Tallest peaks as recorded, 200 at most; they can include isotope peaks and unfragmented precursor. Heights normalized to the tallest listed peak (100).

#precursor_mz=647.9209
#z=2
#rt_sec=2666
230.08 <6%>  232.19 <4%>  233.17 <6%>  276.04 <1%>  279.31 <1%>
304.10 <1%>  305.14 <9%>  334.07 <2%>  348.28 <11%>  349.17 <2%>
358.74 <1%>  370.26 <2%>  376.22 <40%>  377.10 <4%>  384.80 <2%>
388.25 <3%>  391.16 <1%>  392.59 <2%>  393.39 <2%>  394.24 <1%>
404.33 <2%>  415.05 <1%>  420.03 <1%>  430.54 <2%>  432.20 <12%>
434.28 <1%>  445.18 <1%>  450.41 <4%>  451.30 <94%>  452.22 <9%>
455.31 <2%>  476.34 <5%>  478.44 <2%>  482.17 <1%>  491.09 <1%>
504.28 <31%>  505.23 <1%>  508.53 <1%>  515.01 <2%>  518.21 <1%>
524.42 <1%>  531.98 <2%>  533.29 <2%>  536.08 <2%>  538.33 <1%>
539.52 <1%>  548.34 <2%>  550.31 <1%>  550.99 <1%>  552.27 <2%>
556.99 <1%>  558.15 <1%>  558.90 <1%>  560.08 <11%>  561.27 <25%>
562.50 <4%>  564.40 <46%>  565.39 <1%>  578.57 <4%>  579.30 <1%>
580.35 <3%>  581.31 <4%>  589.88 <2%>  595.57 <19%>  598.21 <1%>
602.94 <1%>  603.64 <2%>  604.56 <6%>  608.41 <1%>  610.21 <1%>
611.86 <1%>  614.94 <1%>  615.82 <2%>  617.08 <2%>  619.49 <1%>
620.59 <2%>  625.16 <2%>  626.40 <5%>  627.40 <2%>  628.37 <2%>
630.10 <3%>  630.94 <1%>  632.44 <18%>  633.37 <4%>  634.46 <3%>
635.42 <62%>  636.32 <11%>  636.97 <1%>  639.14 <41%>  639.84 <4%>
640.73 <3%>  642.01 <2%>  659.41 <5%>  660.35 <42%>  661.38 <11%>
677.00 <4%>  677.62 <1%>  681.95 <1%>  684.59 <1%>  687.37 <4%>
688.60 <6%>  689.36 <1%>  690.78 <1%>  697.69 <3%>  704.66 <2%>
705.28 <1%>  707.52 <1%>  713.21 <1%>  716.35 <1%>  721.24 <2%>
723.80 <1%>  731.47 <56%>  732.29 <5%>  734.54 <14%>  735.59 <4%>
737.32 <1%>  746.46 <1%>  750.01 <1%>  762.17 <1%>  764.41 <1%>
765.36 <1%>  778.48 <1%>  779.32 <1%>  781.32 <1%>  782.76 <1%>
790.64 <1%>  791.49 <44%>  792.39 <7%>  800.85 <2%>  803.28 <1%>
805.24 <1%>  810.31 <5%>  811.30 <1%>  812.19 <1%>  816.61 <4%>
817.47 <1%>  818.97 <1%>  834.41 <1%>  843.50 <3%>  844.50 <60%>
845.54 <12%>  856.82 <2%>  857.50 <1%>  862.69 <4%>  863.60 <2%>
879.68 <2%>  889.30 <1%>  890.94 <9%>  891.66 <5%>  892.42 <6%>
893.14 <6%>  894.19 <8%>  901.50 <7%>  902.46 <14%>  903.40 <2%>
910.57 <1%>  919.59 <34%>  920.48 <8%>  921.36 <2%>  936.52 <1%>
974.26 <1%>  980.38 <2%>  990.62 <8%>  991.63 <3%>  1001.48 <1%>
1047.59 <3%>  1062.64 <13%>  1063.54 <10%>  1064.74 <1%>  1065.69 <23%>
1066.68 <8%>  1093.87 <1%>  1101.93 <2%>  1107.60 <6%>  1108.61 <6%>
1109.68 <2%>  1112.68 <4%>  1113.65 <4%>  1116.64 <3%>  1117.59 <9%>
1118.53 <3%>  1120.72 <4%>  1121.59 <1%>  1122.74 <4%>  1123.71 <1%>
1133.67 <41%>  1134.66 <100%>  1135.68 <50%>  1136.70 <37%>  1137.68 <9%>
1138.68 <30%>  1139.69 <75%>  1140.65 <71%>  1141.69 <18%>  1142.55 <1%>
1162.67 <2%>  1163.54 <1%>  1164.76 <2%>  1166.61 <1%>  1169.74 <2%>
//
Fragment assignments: 451.30 = y1+, 564.40 = y2+, 635.42 = y3+, 734.54 = y4+, 791.49 = y5+, 919.59 = y6+, 376.22 = b1+, 504.28 = b2+, 561.27 = b3+, 660.35 = b4+, 731.47 = b5+, 844.50 = b6+, 902.46 = y6-NH3+, 348.28 = a1+, 476.34 = a2+, 639.14 = precursor-H2O++, 377.10 = b1+ isotope, 452.22 = y1+ isotope, 505.23 = b2+ isotope, 565.39 = y2+ isotope, 636.32 = y3+ isotope, 661.38 = b4+ isotope, 732.29 = b5+ isotope, 735.59 = y4+ isotope, 792.39 = y5+ isotope, 845.54 = b6+ isotope, 903.40 = y6-NH3+ isotope, 920.48 = y6+ isotope
ID: (tmtpro)-AQGVAIK(tmtpro)
Match probability: 0.99
Modifications: a TMTpro tag on the N-terminus and a TMTpro tag on K7 | Molecular formula: C46[13C]14H105N11[15N]4O15 | Calculated mass: 1293.8266 Da | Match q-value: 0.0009 | From protein: Transcription termination factor 1 (TTF1, Q15361) | Position in protein: 529-535 | Precursor neutral mass: 1293.827 Da | Residues whose order the peaks leave open: none

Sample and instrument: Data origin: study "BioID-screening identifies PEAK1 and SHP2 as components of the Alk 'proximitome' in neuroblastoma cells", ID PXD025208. The sample was taken from Homo sapiens. Recorded for this sample: strain: neuroblastoma cell line expressing inducible ALK-BirA*; material: cells; extract: streptavidin pull-down of biotinylated proteins. Peptides were produced with trypsin as the protease. The mass spectrometer used was Orbitrap Fusion Lumos, with CID as the fragmentation method. MS2 resolution: low (0.5 m/z tolerance).